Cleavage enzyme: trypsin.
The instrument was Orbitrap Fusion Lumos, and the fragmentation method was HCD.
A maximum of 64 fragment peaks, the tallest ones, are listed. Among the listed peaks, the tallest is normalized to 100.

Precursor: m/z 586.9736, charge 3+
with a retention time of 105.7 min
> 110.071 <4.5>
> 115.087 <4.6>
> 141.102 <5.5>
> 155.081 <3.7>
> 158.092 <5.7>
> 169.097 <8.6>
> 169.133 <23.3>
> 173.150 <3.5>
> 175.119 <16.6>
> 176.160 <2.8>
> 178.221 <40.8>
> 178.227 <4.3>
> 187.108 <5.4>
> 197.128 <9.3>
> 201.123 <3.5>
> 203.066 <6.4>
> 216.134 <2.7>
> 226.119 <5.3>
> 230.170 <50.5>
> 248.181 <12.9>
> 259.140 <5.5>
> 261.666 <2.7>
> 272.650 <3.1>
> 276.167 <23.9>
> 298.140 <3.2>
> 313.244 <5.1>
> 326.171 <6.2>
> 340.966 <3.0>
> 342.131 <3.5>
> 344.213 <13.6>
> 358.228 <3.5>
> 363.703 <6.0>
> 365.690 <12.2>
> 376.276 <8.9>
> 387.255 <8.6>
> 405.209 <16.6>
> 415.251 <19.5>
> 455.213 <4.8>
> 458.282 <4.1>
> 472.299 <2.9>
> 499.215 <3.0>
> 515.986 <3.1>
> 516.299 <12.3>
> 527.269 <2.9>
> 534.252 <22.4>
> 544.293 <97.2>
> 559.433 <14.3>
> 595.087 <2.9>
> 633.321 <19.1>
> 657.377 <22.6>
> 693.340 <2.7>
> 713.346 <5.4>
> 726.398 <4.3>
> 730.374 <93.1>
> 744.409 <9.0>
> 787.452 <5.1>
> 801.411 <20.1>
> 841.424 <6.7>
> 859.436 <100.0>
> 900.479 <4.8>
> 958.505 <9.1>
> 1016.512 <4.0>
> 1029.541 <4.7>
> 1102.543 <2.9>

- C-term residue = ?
  That is arginine (R).

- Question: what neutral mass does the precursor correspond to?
  1757.899 Da, where the mass equals 3 times (m/z − 1.00728).

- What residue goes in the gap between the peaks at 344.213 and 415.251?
  The two peaks differ by 71.038; this matches alanine (A), residue mass 71.037.

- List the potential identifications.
  1. (tmt)-NAEISDVAPVEETR, confident

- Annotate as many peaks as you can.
  - 175.119: y1
- 276.167: y2
- 405.209: y3
- 534.252: y4
- 633.321: y5
- 730.374: y6
- 365.690: y6^2+
- 801.411: y7
- 900.479: y8
- 1102.543: y10
- 344.213: b1
- 415.251: b2
- 544.293: b3
- 657.377: b4
- 744.409: b5
- 859.436: b6
- 958.505: b7
- 1029.541: b8
- 158.092: y1-17
- 259.140: y2-17
- 713.346: y6-17
- 527.269: b3-17
- 726.398: b5-18
- 841.424: b6-18
- 387.255: a2
- 516.299: a3
- 141.102: AP-28 internal
- 169.097: AP internal
- 169.133: PV-28 internal
- 197.128: PV internal
- 201.123: IS internal
- 203.066: SD internal
- 326.171: PVE internal
- 455.213: PVEE internal
- 230.170: whole tag